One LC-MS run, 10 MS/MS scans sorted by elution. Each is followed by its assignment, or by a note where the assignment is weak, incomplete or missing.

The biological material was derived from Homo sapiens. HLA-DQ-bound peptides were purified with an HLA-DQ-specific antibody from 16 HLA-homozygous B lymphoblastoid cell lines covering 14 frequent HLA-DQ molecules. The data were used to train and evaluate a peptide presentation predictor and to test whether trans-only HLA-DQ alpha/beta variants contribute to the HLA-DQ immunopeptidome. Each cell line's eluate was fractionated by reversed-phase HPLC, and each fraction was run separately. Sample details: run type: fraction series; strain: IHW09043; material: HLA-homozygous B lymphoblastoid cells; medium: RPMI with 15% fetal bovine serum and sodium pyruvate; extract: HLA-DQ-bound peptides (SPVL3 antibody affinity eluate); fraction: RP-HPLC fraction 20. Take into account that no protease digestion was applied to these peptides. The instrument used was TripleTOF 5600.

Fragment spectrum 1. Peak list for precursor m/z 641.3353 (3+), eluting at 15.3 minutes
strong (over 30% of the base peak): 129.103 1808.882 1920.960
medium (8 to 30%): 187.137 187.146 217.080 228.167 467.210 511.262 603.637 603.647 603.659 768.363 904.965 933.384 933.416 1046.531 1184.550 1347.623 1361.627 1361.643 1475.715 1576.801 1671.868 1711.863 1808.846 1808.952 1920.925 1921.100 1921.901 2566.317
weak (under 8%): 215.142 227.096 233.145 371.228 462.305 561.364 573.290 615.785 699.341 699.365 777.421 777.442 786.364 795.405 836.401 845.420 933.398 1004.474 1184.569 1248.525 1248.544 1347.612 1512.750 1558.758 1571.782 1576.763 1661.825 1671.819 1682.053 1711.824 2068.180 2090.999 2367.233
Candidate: IPEQRTSSM(ox)VSEVKTIT - good
Residues the ladder does not order: E3-V10, S11-E12, V13-T15, I16-T17
What each peak is:
1808.882 y16
603.647 y16³⁺
904.965 y16²⁺
1361.643 b12
1711.863 y15
215.142 y2-H2O
845.420 b15²⁺
777.442 y7
1671.819 b15-H2O
561.364 y5
573.290 b10²⁺
1571.782 b14-NH3
233.145 y2
795.405 b7-NH3

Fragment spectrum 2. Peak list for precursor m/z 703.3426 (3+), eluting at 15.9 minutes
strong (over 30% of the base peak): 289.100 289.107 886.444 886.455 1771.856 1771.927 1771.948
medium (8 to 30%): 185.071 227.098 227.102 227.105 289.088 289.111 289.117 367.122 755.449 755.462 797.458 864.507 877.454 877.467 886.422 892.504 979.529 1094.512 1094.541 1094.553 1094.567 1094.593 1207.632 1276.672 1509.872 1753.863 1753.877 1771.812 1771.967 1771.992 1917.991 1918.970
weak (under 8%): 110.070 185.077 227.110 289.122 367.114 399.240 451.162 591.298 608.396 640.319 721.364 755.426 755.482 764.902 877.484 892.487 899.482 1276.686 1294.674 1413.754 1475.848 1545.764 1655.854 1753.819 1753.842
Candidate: no reliable match

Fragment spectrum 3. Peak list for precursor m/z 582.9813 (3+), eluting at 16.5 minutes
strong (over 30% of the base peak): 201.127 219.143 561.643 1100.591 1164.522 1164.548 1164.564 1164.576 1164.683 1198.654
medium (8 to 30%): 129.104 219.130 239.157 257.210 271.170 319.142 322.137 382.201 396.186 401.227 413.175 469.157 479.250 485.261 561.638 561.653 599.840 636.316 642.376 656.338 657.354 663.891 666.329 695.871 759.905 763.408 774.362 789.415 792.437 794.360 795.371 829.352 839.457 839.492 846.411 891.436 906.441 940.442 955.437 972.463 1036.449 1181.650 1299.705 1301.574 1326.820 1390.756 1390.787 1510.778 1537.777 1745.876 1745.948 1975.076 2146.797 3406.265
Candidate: not identified

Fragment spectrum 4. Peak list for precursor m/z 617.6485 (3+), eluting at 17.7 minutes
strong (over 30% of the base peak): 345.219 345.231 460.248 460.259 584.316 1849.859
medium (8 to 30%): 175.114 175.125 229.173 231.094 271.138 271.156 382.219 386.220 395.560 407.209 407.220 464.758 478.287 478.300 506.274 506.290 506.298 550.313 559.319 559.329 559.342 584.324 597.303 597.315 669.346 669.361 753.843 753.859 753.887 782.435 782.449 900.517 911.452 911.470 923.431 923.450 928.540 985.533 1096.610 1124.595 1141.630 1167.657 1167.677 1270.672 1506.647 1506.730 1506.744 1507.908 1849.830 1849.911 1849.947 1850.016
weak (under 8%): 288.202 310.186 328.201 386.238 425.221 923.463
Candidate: unknown

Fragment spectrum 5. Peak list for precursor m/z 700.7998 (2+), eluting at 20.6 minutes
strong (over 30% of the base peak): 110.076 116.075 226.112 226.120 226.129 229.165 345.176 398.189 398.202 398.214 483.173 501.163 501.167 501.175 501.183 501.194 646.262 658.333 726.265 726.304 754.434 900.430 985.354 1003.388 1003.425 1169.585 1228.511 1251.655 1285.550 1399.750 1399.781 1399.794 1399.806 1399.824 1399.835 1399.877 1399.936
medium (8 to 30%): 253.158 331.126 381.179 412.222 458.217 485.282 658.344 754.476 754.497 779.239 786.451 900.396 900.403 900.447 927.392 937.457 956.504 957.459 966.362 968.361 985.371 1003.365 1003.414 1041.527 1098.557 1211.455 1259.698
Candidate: unknown

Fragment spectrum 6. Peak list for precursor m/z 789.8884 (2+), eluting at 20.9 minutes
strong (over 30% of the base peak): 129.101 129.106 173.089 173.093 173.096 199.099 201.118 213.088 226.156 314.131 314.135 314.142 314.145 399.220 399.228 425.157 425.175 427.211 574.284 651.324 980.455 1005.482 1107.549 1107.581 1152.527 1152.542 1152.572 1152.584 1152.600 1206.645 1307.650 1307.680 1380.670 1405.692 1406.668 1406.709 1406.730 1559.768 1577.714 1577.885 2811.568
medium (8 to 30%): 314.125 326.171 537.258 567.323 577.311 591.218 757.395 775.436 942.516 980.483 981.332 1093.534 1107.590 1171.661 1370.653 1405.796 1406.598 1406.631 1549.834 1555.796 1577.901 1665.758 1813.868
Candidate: TPDIFSSQVSKTDPG - good
Residues the ladder does not order: T1-P2, S6-D13, P14-G15
What each peak is:
1406.668 b13
314.135 b3
399.220 a4
427.211 b4
1380.670 y13
1005.482 y10
574.284 b5
173.093 y2
1152.542 y11

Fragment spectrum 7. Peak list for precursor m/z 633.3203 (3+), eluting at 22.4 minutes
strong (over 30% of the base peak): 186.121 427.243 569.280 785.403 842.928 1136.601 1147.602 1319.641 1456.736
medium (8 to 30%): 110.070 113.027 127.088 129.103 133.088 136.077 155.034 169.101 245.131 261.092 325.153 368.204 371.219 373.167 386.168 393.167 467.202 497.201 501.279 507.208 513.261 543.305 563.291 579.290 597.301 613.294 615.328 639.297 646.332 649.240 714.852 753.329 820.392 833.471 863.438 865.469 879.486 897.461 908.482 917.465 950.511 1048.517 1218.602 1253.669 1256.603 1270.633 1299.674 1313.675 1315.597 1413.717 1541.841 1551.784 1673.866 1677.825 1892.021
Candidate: NVDGVNYASITRNQHIP - good
Residues the ladder does not order: N1-V2, A8-I10, T11-P17
What each peak is:
842.928 y15²⁺
186.121 a2
785.403 y14²⁺
1136.601 y10
386.168 b4
1413.717 y12
1551.784 y14-H2O
110.070 Imm-H
865.469 y7
136.077 Imm-Y
1299.674 y11

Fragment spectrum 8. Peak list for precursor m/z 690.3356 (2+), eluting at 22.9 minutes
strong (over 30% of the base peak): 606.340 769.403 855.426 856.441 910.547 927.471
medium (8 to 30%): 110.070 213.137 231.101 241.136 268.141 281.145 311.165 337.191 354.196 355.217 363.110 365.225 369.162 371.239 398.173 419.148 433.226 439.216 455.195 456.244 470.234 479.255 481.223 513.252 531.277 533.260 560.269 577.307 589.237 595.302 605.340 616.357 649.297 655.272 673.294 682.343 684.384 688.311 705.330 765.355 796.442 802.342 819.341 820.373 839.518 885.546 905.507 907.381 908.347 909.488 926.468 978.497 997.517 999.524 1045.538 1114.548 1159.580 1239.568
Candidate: no peptide assigned

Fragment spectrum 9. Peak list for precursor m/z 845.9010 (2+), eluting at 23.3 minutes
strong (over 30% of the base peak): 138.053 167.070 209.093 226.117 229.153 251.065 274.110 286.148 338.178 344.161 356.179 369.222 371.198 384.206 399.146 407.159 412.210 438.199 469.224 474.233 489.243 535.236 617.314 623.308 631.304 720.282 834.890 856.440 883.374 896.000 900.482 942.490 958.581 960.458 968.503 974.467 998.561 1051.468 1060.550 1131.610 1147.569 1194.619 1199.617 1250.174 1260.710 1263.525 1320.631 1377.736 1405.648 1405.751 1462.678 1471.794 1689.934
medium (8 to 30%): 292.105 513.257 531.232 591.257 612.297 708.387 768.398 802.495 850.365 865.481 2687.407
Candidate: IPEGDAGPDAAGPDAAGPL - good
Residues the ladder does not order: I1-A10, A11-G12, P13-D14, P18-L19
What each peak is:
229.153 y2
1051.468 b12
1405.648 b16
1263.525 b14
768.398 y9

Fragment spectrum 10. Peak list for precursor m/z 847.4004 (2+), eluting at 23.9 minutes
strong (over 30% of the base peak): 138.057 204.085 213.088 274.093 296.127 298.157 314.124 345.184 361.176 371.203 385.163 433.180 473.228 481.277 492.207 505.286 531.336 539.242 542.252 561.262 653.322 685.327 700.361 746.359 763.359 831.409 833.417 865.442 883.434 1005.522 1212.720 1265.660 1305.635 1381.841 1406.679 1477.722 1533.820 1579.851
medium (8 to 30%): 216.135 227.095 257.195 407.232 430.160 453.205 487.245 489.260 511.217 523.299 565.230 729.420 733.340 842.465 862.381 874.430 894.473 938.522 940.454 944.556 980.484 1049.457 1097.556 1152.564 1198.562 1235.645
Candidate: DTPDIFSSQVSKTDPG - good
Residues the ladder does not order: D1-T2, P3-D4, F6-S8, Q9-K12, D14-G16
What each peak is:
653.322 b12²⁺
1406.679 b13
1305.635 b12
831.409 y8
1477.722 y14
296.127 b3-H2O
1265.660 y12
542.252 b5
1152.564 y11